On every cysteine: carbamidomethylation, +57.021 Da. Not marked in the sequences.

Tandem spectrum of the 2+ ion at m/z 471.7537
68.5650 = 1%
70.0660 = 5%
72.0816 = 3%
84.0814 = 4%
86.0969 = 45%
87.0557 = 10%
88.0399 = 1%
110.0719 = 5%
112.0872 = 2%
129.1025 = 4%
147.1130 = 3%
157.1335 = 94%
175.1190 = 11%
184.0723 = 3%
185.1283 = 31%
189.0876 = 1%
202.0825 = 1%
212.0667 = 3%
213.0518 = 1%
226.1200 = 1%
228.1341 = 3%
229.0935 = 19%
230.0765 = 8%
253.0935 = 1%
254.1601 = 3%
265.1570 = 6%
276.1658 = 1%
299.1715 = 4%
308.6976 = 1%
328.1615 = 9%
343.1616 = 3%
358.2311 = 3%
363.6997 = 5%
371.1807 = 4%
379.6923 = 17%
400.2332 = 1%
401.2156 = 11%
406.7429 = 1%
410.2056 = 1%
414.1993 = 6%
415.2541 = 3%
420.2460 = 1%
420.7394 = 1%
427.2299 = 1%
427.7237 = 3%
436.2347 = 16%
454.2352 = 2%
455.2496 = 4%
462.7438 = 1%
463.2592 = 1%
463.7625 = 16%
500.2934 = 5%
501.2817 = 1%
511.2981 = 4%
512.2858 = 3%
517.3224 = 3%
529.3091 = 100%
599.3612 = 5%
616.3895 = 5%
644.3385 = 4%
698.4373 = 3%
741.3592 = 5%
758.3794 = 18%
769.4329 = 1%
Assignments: 70.0660 = P immonium, 84.0814 = K-NH3 immonium, 86.0969 = L/I immonium, 87.0557 = N immonium, 88.0399 = D immonium, 112.0872 = R-NH3 immonium, 129.1025 = y1-H2O, 147.1130 = y1, 157.1335 = a2, 185.1283 = b2, 202.0825 = int. ND-CO, 228.1341 = int. LN, 230.0765 = int. ND, 254.1601 = int. PR, 265.1570 = y4²⁺, 299.1715 = b3, 343.1616 = int. LND, 371.1807 = y6-NH3²⁺, 379.6923 = y6²⁺, 414.1993 = b4, 427.2299 = y7-H2O²⁺, 427.7237 = y7-NH3²⁺, 436.2347 = y7²⁺, 462.7438 = precursor-H2O²⁺, 511.2981 = y4-H2O, 512.2858 = y4-NH3, 529.3091 = y4, 644.3385 = y5, 741.3592 = y6-NH3, 758.3794 = y6
Candidate sequences:
#1 ALNDPREK (secure)
Modified residues: none
Elemental formula: C39H67N13O14
Calculated monoisotopic mass: 941.4930 Da
Matched intensity: 75%
Bond coverage: 5 of 7
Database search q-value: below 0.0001
Order not fixed by the main ion series: P5-E7
Apparently also in the isolation window: NNVVVSRR, charge 2, m/z 472.27; its peaks: 175.1190 = y1, 229.0935 = b2, 328.1615 = b3, 517.3224 = y4, 616.3895 = y5, 769.4329 = b7

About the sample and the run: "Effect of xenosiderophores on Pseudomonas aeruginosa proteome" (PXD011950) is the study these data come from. Biological source: Pseudomonas aeruginosa PAO1. Conditions of this sample: strain: PAO1; material: cell lysate; medium: iron-starvation medium. The peptides come from proteins digested with trypsin. Instrument of acquisition: Q Exactive.